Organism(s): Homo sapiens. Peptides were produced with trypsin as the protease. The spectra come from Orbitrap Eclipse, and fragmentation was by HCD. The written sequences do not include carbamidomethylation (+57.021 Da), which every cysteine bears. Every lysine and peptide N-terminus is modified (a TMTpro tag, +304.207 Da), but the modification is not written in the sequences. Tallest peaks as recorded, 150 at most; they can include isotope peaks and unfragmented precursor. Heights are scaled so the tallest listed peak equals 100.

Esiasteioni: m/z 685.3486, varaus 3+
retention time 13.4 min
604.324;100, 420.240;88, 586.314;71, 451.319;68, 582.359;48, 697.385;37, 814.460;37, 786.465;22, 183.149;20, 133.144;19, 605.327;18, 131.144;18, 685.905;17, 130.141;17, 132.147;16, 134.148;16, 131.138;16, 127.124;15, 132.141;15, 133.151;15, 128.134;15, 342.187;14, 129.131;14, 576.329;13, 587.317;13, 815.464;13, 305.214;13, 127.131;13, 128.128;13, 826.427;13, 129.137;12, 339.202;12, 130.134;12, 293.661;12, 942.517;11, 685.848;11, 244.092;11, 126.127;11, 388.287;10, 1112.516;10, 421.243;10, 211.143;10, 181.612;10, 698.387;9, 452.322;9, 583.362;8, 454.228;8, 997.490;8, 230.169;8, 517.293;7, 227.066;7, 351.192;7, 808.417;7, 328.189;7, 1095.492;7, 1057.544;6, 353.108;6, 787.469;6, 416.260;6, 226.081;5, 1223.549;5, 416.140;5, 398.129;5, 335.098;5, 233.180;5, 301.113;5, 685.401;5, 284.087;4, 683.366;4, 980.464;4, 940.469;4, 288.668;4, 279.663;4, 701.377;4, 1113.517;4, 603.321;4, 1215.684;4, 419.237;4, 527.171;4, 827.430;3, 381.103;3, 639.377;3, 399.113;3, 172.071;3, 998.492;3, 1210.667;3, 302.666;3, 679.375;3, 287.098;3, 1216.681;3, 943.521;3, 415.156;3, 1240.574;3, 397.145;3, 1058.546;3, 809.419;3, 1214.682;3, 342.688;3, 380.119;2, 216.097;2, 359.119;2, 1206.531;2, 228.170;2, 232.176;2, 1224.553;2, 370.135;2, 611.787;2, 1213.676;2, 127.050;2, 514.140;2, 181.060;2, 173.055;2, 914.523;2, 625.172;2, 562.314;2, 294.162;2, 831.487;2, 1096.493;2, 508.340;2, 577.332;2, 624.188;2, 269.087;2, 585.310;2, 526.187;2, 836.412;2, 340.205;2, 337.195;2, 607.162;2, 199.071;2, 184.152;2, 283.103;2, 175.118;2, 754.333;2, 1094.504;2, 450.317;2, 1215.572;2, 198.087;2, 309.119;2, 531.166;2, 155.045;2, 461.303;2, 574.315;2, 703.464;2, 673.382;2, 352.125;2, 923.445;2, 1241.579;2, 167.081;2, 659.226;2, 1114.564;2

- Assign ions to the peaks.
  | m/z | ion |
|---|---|
| 451.319 | y1 +K |
| 582.359 | y2 +M |
| 697.385 | y3 +D |
| 826.427 | y4 +E |
| 940.469 | y5 +N |
| 997.490 | y6 +G |
| 1112.516 | y7 +D |
| 1240.574 | y8 +Q |
| 420.240 | b1 +D |
| 517.293 | b2 +P |
| 604.324 | b3 +S |
| 701.377 | b4 +P |
| 814.460 | b5 +I |
| 942.517 | b6 +Q |
| 1057.544 | b7 +D |
| 1114.564 | b8 +G |
| 679.375 | y3-18 |
| 808.417 | y4-18 |
| 923.445 | y5-17 |
| 980.464 | y6-17 |
| 1094.504 | y7-18 |
| 1095.492 | y7-17 |
| 1223.549 | y8-17 |
| 611.787 | y8-18^2 |
| 586.314 | b3-18 |
| 683.366 | b4-18 |
| 576.329 | a3 |
| 673.382 | a4 |
| 786.465 | a5 |
| 914.523 | a6 |
| 172.071 | internal-GN |
| 173.055 | internal-DG |
| 183.149 | internal-PI-28 |
| 211.143 | internal-PI |
| 216.097 | internal-QD-28 |
| 244.092 | internal-QD |
| 287.098 | internal-DGN |
| 301.113 | internal-QDG |
| 339.202 | internal-PIQ |
| 359.119 | internal-NED |
| 415.156 | internal-QDGN |
| 416.140 | internal-DGNE |
| 454.228 | internal-PIQD |
| 305.214 | cleaved tag |
| 126.127 | reporter |
| 127.124 | reporter |
| 127.131 | reporter |
| 128.128 | reporter |
| 128.134 | reporter |
| 129.131 | reporter |
| 129.137 | reporter |
| 130.134 | reporter |
| 130.141 | reporter |
| 131.138 | reporter |
| 131.144 | reporter |
| 132.141 | reporter |
| 132.147 | reporter |
| 133.144 | reporter |
| 133.151 | reporter |
| 134.148 | reporter |
| 184.152 | internal-PI-28 13C |
| 340.205 | internal-PIQ 13C |
| 421.243 | b1 13C |
| 452.322 | y1 13C |
| 577.332 | a3 13C |
| 583.362 | y2 13C |
| 587.317 | b3-18 13C |
| 605.327 | b3 13C |
| 698.387 | y3 13C |
| 787.469 | a5 13C |
| 809.419 | y4-18 13C |
| 815.464 | b5 13C |
| 827.430 | y4 13C |
| 943.521 | b6 13C |
| 998.492 | y6 13C |
| 1058.546 | b7 13C |
| 1096.493 | y7-17 13C |
| 1113.517 | y7 13C |
| 1224.553 | y8-17 13C |
| 1241.579 | y8 13C |

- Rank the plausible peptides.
  DPSPIQDGNEDMK (99%)

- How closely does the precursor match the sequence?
  Calc. m/z 685.3500, error -2.1 ppm.